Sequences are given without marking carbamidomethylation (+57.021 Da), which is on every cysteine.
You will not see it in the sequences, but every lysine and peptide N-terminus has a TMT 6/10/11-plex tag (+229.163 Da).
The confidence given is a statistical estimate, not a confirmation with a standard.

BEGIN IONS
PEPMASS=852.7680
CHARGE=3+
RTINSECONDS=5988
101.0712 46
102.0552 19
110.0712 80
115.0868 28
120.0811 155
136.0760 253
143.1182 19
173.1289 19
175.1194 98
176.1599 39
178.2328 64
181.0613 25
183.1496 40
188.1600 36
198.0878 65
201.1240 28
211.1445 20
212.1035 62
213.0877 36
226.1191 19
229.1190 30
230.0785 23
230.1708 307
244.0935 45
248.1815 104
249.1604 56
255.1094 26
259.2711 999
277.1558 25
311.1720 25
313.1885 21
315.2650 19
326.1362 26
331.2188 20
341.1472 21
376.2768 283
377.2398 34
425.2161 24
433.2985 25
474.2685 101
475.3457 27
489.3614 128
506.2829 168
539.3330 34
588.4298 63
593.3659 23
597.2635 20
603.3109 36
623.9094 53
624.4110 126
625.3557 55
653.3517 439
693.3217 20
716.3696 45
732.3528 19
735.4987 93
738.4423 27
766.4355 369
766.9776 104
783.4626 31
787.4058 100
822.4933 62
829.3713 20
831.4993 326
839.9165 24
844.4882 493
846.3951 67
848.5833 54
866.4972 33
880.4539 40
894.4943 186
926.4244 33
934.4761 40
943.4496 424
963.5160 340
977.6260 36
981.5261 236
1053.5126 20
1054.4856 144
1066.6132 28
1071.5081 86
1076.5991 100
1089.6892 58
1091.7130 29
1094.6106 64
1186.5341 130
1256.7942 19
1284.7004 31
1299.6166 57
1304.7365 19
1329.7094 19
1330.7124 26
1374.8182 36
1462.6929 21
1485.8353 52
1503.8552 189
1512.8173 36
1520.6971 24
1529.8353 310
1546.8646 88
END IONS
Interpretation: FEFLQSLYLDQPNEEGIER
Reliability: 99%
Bond coverage: 16 of 18
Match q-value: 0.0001
Protein: Regulatory protein RapC (rapC, P94415)
Taxon: Bacillus subtilis
Matched peaks: 101.0712 -> imm Q | 102.0552 -> imm E | 120.0811 -> imm F | 136.0760 -> imm Y | 175.1194 -> y(1) | 230.1708 -> tag ion | 341.1472 -> internal DQP | 377.2398 -> b(1) | 474.2685 -> y(4) | 506.2829 -> b(2) | 603.3109 -> y(5) | 625.3557 -> a(3) | 653.3517 -> b(3) | 732.3528 -> y(6) | 738.4423 -> a(4) | 766.4355 -> b(4) | 829.3713 -> y(7)-NH3 | 846.3951 -> y(7) | 866.4972 -> a(5) | 894.4943 -> b(5) | 926.4244 -> y(8)-NH3 | 943.4496 -> y(8) | 963.5160 -> b(6)-H2O | 981.5261 -> b(6) | 1054.4856 -> y(9)-NH3 | 1066.6132 -> a(7) | 1071.5081 -> y(9) | 1076.5991 -> b(7)-H2O | 1094.6106 -> b(7) | 1186.5341 -> y(10) | 1299.6166 -> y(11) | 1462.6929 -> y(12)

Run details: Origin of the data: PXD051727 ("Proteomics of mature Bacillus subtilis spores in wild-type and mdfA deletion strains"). The sample analysed here came from Bacillus subtilis PY79. Experimental condition: strain: PY79; material: mature spores; extract: high pH reversed-phase peptide fraction; fraction: 4. The digesting enzyme was trypsin. Measurements were performed with Orbitrap Fusion as the instrument.